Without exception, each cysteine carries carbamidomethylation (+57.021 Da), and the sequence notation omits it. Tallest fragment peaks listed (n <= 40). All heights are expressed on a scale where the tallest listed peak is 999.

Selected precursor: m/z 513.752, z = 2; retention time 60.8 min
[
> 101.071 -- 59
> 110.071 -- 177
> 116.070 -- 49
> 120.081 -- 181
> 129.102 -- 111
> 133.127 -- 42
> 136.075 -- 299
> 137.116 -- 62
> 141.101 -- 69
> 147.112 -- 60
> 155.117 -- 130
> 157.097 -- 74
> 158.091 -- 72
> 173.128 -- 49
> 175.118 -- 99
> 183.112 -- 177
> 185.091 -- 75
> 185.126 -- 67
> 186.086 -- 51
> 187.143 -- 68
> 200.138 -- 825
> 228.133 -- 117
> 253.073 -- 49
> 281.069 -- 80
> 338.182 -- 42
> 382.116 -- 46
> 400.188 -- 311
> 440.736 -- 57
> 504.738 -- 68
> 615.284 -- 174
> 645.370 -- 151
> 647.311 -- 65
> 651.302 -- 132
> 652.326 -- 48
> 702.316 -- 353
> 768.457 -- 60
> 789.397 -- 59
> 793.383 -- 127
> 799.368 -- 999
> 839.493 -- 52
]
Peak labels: imm. Y = 136.08; int PS-28 = 157.10; y1-17 = 158.09; y1 = 175.12; int PS = 185.09; a2 = 200.14; b2 = 228.13; y2 = 338.18; y7^2+ = 400.19; y5 = 615.28; y6 = 702.32; y7 = 799.37
Assignment: NLPSGYGYR (prob. 0.99)
Modified residues: none
Formula: C46H67N13O14
Theoretical neutral mass: 1025.4930 Da
Share of listed intensity explained: 59%
Cleavages seen: 5 of 8
From protein: Inositol hexakisphosphate and diphosphoinositol-pentakisphosphate kinase 2 (PPIP5K2, O43314)
Location: 905-913
Protein's organism: Homo sapiens
Measured neutral mass: 1025.489 Da
Order taken from the database: N1-L2, G5-G7

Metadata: The sample under study is from Homo sapiens. Digestion of the proteins employed trypsin. Fragmentation = HCD.